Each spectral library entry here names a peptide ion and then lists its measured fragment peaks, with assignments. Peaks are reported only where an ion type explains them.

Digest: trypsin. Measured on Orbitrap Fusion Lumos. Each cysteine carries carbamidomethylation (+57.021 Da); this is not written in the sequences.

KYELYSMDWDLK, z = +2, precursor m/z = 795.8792
-----
1462.640	26 (y11)
1331.558	16 (b10)
1299.595	30 (y10)
1170.546	23 (y9)
1057.463	44 (y8)
1030.453	12 (b8)
915.429	5 (b7)
894.397	35 (y7)
807.369	11 (y6)
697.352	7 (b5)
680.322	6 (b5-NH3)
676.322	16 (y5)
669.358	6 (a5)
561.302	29 (y4)
548.181	6 (MDWD internal)
534.292	9 (b4)
506.299	8 (a4)
497.170	8 (YSMD internal)
421.210	8 (b3)
417.141	15 (DWD internal)
406.196	20 (YEL internal)
403.198	12 (b3-H2O)
375.221	10 (y3)
334.106	7 (SMD internal)
302.113	10 (DW internal)
293.113	15 (YE internal)
292.164	14 (b2)
275.139	7 (b2-NH3)
274.154	7 (b2-H2O)
260.197	44 (y2)
251.102	6 (YS internal)
159.091	12 (W immonium)
147.113	35 (y1)
136.075	23 (Y immonium)
130.086	16 (y1-NH3)
129.102	100 (y1-H2O)
101.107	7 (a1)
-----
Confidence in the match: 99%

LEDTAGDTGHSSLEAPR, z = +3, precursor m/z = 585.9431
-----
1513.682	100 (y15)
1495.668	40 (y15-H2O)
1398.657	48 (y14)
1297.606	54 (y13)
1279.598	10 (y13-H2O)
1226.572	59 (y12)
1208.565	12 (y12-H2O)
1171.491	7 (b12)
1169.550	9 (y11)
1054.525	49 (y10)
1036.515	9 (y10-H2O)
953.482	39 (y9)
896.458	46 (y8)
821.869	14 (y16++)
812.869	11 (y16-H2O++)
759.398	73 (y7)
691.333	10 (y14-H2O++ 13C)
690.826	7 (y14-H2O++)
672.364	29 (y6)
477.244	6 (y9++)
472.251	10 (y4)
439.728	6 (y8-H2O++)
358.160	10 (b3)
343.208	37 (y3)
272.171	15 (y2)
255.144	12 (y2-NH3)
245.077	5 (ED internal)
244.092	4 (AGD internal)
243.133	35 (b2)
217.081	14 (DT internal)
215.139	76 (a2)
199.071	11 (DT-H2O internal)
189.086	8 (DT-CO internal)
175.118	7 (y1)
159.076	6 (TG internal)
110.071	11 (H immonium)
102.055	5 (E immonium)
-----
Confidence in the match: 99%

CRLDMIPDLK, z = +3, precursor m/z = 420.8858
-----
676.288	51 (b5)
648.290	5 (a5)
585.358	2 (y5)
545.248	100 (b4)
528.222	2 (b4-NH3)
472.274	40 (y4)
454.265	1 (y4-H2O)
430.223	1 (b3)
375.222	6 (y3)
326.171	10 (IPD internal)
317.137	3 (b2)
300.112	3 (b2-NH3)
299.124	1 (b2-H2O)
260.196	32 (y2)
242.186	3 (y2-H2O)
236.641	7 (y4++)
229.117	1 (LD internal)
213.086	27 (PD internal)
201.123	2 (LD-CO internal)
185.091	4 (PD-CO internal)
147.112	11 (y1)
130.086	4 (y1-NH3)
129.102	9 (y1-H2O)
104.053	7 (M immonium)
-----
Confidence in the match: 99%

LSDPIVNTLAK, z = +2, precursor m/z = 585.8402
-----
1057.587	19 (y10)
970.555	26 (y9)
855.528	100 (y8)
758.478	16 (y7)
645.392	35 (y6)
546.324	15 (y5)
432.282	4 (y4)
326.171	4 (DPI internal)
316.150	6 (b3)
298.138	11 (b3-H2O)
218.150	4 (y2)
201.123	8 (b2)
183.113	5 (b2-H2O)
173.128	11 (a2)
147.113	3 (y1)
-----
Confidence in the match: 99%